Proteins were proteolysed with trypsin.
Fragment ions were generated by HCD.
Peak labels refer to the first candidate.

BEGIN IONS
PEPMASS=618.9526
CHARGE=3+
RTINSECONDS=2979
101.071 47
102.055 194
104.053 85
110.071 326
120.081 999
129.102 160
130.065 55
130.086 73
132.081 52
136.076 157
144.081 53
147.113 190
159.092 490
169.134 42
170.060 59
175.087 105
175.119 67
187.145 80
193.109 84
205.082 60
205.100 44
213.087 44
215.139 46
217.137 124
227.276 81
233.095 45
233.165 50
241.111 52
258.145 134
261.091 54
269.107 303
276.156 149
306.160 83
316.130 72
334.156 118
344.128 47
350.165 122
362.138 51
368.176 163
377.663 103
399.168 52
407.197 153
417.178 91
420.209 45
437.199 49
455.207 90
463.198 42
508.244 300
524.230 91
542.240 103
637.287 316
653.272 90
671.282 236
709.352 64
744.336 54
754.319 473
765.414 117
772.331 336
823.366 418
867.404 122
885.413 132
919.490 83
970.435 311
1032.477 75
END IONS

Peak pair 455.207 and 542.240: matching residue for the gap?
Subtraction gives 87.033, which matches the residue mass of serine (S) (87.032).

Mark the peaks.
102.055: E immonium
104.053: M immonium
110.071: H immonium
120.081: F immonium
129.102: y1-H2O+
130.086: y1-NH3+
147.113: y1+
159.092: W immonium
187.145: internal TL-CO
205.100: internal TM-CO
215.139: internal TL
233.095: internal TM
241.111: a2+
258.145: y2-H2O+
261.091: internal ME
269.107: b2+
276.156: y2+
306.160: internal FW-CO
316.130: internal WE
334.156: internal FW
344.128: internal ETM-H2O
350.165: b3-H2O+
362.138: internal ETM
368.176: b3+
377.663: b7-H2O++
399.168: internal WET-H2O
407.197: y3+
417.178: internal WET
437.199: b4-H2O+
455.207: b4+
463.198: internal FWE
508.244: y4+
524.230: b5-H2O+
542.240: b5+
637.287: y5+
653.272: b6-H2O+
671.282: b6+
744.336: y12++
754.319: b7-H2O+
772.331: b7+
823.366: y6+
867.404: b8-H2O+
885.413: b8+
970.435: y7+
1032.477: b9+

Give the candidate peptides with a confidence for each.
HMVSSETLFWETMEK - secure, 99%